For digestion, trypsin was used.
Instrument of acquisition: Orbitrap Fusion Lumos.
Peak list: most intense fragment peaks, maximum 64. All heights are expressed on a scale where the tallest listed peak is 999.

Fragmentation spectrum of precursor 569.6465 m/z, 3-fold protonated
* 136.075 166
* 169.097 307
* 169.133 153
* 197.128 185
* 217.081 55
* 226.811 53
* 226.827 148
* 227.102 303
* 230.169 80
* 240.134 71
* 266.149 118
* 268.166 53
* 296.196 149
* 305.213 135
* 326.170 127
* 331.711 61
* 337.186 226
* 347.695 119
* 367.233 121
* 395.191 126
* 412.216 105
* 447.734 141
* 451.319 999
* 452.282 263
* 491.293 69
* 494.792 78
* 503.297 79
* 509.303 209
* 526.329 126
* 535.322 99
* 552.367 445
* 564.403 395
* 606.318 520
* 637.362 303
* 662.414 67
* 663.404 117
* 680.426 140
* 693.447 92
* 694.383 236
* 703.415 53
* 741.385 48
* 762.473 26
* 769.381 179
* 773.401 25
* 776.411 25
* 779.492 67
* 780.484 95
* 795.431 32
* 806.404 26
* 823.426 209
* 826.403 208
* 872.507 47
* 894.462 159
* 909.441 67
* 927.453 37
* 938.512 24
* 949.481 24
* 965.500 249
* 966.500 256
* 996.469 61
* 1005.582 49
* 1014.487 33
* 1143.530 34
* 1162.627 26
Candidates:
1. (+304.21)-WDYGTSELK(+304.21) (confidence 99%)
Modifications: a TMTpro tag on the N-terminus and a TMTpro tag on K9
Chemical formula: C66[13C]14H121N13[15N]4O23
Calculated monoisotopic mass: 1705.9172 Da
Precursor mass error: +0.3 ppm
Intensity explained: 34%
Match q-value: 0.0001
Residues the ladder does not order: none
Peaks accounted for: 451.319: y1, 564.403: y2, 693.447: y3, 780.484: y4, 491.293: b1, 606.318: b2, 769.381: b3, 826.403: b4, 927.453: b5, 1014.487: b6, 1143.530: b7, 762.473: y4-H2O, 909.441: b5-H2O, 996.469: b6-H2O, 741.385: a3, 136.075: imm Y, 305.213: tag ion
Probable co-eluting peptide: (+304.21)-FGQGEAAPVVAPAPAPAPEVQTK(+304.21) (5+, m/z 568.92): 509.303: b2, 552.367: y2, 637.362: b3, 680.426: y3, 694.383: b4, 779.492: y4, 823.426: b5, 894.462: b6, 965.500: b7, 1005.582: y6